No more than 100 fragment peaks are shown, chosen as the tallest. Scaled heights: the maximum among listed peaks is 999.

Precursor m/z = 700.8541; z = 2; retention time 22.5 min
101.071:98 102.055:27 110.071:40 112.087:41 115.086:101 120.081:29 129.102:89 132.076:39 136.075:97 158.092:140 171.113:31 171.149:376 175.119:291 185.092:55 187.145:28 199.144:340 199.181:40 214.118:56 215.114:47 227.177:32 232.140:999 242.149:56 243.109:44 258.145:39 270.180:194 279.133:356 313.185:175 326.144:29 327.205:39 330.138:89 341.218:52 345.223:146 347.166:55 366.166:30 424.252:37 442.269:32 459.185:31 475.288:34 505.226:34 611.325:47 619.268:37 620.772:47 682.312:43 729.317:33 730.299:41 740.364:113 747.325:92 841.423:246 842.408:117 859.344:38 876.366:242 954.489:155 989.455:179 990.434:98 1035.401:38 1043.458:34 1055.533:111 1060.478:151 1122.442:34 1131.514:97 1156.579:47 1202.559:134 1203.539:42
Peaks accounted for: 505.226 = y4, 619.268 = y5 +N, 747.325 = y6 +Q, 876.366 = y7 +E, 989.455 = y8 +I, 1060.478 = y9 +A, 1131.514 = y10 +A, 1202.559 = y11 +A, 199.144 = b2 +VV, 270.180 = b3 +A, 341.218 = b4 +A, 129.102 = y1-H2O, 258.145 = y2-H2O, 729.317 = y6-H2O, 730.299 = y6-NH3, 859.344 = y7-NH3, 1043.458 = y9-NH3, 171.149 = a2, 214.118 = internal AAA, 242.149 = internal VAA, 313.185 = internal VAAA, 101.071 = imm Q, 102.055 = imm E
ID: VVAAAIEQNNDEK
ID confidence: very strong, 99%
Chemical formula: C58H97N17O23 | Explained intensity: 39% | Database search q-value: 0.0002 | Observed mass: 1399.694 Da | Order not fixed by the main ion series: N10-K13

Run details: Protein cleavage by trypsin. Which instrument and fragmentation? Q Exactive and HCD.